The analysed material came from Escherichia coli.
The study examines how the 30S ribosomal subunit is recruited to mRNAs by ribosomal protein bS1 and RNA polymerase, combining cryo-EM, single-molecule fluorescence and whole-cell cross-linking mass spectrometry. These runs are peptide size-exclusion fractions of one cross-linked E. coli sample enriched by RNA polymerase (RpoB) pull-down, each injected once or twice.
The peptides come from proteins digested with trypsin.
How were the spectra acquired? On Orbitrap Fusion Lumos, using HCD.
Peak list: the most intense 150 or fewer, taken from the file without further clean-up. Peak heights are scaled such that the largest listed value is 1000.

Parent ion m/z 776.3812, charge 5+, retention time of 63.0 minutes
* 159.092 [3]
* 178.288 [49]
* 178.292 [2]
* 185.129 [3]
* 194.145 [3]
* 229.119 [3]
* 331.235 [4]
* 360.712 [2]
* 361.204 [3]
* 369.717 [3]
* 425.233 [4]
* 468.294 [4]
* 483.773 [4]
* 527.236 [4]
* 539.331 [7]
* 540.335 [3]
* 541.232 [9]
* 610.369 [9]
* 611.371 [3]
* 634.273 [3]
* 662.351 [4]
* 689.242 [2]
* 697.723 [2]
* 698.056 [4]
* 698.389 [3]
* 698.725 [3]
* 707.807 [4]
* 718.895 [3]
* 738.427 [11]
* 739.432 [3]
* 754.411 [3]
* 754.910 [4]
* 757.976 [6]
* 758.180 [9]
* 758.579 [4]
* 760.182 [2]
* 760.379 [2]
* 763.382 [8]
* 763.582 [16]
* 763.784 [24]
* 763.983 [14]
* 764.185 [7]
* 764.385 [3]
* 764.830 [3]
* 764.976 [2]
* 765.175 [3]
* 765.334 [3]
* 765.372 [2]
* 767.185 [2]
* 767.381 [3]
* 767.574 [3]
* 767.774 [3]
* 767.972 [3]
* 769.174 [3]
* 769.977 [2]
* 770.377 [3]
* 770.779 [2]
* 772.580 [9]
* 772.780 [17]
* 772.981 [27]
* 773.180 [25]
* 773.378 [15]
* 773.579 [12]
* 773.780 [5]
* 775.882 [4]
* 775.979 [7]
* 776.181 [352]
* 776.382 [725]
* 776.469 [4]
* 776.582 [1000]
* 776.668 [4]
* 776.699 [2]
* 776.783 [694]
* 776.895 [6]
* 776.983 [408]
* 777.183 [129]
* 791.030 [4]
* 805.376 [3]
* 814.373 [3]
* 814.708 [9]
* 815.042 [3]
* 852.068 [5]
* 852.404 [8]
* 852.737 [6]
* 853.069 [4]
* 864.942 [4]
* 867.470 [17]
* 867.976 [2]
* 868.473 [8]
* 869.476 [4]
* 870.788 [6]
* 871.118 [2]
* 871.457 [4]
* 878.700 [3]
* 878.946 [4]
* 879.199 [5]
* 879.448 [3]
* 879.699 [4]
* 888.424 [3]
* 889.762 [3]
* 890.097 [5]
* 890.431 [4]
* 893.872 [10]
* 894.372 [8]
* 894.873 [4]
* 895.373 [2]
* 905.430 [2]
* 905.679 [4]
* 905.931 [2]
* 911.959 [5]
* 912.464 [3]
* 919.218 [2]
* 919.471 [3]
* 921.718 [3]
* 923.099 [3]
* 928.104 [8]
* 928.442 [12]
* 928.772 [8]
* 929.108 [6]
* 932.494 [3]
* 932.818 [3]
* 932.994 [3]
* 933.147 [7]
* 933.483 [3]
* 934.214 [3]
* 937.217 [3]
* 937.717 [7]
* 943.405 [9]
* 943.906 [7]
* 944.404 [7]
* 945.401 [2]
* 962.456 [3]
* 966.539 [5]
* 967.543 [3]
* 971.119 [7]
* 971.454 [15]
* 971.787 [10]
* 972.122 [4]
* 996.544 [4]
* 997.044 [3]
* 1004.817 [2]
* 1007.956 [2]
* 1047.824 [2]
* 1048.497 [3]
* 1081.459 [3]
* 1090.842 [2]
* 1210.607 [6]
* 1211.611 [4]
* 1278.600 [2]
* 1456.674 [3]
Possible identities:
1. M(+15.99)SMGHEVVGHWFNEEVKENLALLDEVEQAAHALK picked at isotope +1 - good
Calculated mass: 3875.8611 Da
Explained intensity: 80%
Bond coverage: 20 of 33
Neutral mass: 3876.870 Da (M+1 peak)
Stretches of unproven order: M1-E6, V7-H10, E18-L20, A32-K34
Peak labels: y3 (331.235), y4 (468.294), y5 (539.331), y6 (610.369), y7 (738.427), y7++ (369.717), y8 (867.470), y9 (966.539), y9++ (483.773), y11 (1210.607), y12++ (662.351), y13++ (718.895), y14++ (754.411), y17++ (932.494), y18++ (996.544), y19+++ (697.723), y23+++ (870.788), y24+++ (932.818), b6 (689.242), b10 (1081.459), b10++ (541.232), b11++ (634.273), b12++ (707.807), b13++ (764.830), b15++ (893.872), b16++ (943.405), b21+++ (814.373), b22+++ (852.068), b23+++ (889.762), b24+++ (928.104), b25+++ (971.119), y7-NH3++ (361.204), y8-H2O++ (425.233), prec-CH4SO^5 (763.382), prec-H2O^5 (772.580), prec-NH3^5 (772.780), prec^5 (776.181), Imm-W (159.092), y5 iso1 (540.335), y6 iso1 (611.371), y19+++ iso1 (698.056), y19+++ iso2 (698.389), y19+++ iso3 (698.725), y7 iso1 (739.432), y14++ iso1 (754.910), prec-CH4SO^5 iso1 (763.582), prec-CH4SO^5 iso2 (763.784), prec-CH4SO^5 iso3 (763.983), b13++ iso1 (765.334), prec-NH3^5 iso1 (772.981), prec-NH3^5 iso2 (773.180), prec-NH3^5 iso3 (773.378), prec^5 iso1 (776.382), prec^5 iso2 (776.582), prec^5 iso3 (776.783), b21+++ iso1 (814.708), b21+++ iso2 (815.042), b22+++ iso1 (852.404), b22+++ iso2 (852.737), b22+++ iso3 (853.069), y8 iso1 (868.473), y8 iso2 (869.476), y23+++ iso1 (871.118), y23+++ iso2 (871.457), b23+++ iso1 (890.097), b23+++ iso2 (890.431), b15++ iso1 (894.372), b15++ iso2 (894.873), b15++ iso3 (895.373), b24+++ iso1 (928.442), b24+++ iso2 (928.772), b24+++ iso3 (929.108), y17++ iso1 (932.994), y24+++ iso1 (933.147), y24+++ iso2 (933.483), b16++ iso1 (943.906), b16++ iso2 (944.404), y9 iso1 (967.543), b25+++ iso1 (971.454), b25+++ iso2 (971.787), b25+++ iso3 (972.122), y18++ iso1 (997.044), y11 iso1 (1211.611)